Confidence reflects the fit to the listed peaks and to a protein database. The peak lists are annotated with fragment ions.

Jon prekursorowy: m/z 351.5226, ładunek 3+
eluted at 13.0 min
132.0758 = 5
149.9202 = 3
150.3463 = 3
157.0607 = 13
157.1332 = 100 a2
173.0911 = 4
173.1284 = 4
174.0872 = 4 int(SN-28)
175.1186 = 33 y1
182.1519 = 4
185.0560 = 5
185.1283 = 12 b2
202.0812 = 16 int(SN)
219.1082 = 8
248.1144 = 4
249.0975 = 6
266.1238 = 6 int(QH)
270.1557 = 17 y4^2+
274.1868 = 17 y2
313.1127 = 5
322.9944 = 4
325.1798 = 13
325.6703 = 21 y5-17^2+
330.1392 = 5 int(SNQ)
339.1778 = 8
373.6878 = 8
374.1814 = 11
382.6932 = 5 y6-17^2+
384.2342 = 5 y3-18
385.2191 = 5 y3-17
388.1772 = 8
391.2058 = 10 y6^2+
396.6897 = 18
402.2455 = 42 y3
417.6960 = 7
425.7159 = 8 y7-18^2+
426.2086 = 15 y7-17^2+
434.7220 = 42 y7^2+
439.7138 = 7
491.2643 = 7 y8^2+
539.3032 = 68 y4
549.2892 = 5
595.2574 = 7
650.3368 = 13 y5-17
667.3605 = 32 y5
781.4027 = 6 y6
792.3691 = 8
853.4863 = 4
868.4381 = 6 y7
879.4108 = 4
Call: ALSNQHQVR - confident
Mods: none | Elemental formula: C43H73N17O14 | Calculated monoisotopic mass: 1051.5523 Da | Bond coverage: 8 of 8 | Protein match: Uncharacterized protein (AXG93_4324s1140, A0A176VZV9) | Residues: 299-307 | Organism: Marchantia polymorpha

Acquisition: Origin (species): Marchantia polymorpha. Protease used: trypsin. Note that the data were acquired on Orbitrap Exploris 480 with HCD fragmentation.